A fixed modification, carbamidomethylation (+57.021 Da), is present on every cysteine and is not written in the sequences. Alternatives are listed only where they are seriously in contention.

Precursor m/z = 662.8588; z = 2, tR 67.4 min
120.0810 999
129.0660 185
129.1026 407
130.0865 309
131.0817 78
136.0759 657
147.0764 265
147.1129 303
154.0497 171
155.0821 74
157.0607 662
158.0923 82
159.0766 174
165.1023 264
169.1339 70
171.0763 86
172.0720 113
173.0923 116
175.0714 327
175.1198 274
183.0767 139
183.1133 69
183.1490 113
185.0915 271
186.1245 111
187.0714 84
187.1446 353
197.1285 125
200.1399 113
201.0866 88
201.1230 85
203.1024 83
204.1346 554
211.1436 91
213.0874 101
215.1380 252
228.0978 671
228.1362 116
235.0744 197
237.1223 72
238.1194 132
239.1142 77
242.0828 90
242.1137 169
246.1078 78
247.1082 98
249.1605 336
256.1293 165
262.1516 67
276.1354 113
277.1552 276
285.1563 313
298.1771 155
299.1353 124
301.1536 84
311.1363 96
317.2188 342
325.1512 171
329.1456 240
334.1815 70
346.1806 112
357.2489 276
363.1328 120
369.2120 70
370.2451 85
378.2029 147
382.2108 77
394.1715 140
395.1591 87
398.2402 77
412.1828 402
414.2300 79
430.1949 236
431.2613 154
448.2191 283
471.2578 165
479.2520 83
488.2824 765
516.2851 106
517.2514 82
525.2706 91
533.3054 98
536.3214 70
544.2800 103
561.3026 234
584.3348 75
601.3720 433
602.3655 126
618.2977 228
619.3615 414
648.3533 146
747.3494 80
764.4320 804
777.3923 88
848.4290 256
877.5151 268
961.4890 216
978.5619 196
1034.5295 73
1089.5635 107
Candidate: SSATTIYIGNLGK (confidence 99%)
Modifications: none
Molecular formula: C58H97N15O20
Calculated mass: 1323.7034 Da
Precursor mass error: -0.3 ppm
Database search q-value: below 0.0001
Protein's organism: Proteus mirabilis
Observed mass: 1323.703 Da
Peak identities: 147.1129 [y_1], 204.1346 [y_2], 317.2188 [y_3], 431.2613 [y_4], 488.2824 [y_5], 601.3720 [y_6], 764.4320 [y_7], 877.5151 [y_8], 978.5619 [y_9], 175.0714 [b_2], 246.1078 [b_3], 129.1026 [y_1-H2O], 130.0865 [y_1-NH3], 186.1245 [y_2-H2O], 471.2578 [y_5-NH3], 584.3348 [y_6-NH3], 157.0607 [b_2-H2O], 228.0978 [b_3-H2O], 329.1456 [b_4-H2O], 430.1949 [b_5-H2O], 147.0764 [a_2], 285.1563 [internal IGN], 378.2029 [internal TIY], 398.2402 [internal IGNL], 448.2191 [internal YIGN], 479.2520 [internal TTIY], 136.0759 [imm(Y)]

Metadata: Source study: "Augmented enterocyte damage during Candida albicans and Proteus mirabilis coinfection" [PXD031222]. The study covers Candida albicans and Proteus mirabilis HI4320. Digestion: trypsin. Acquired on Q Exactive HF.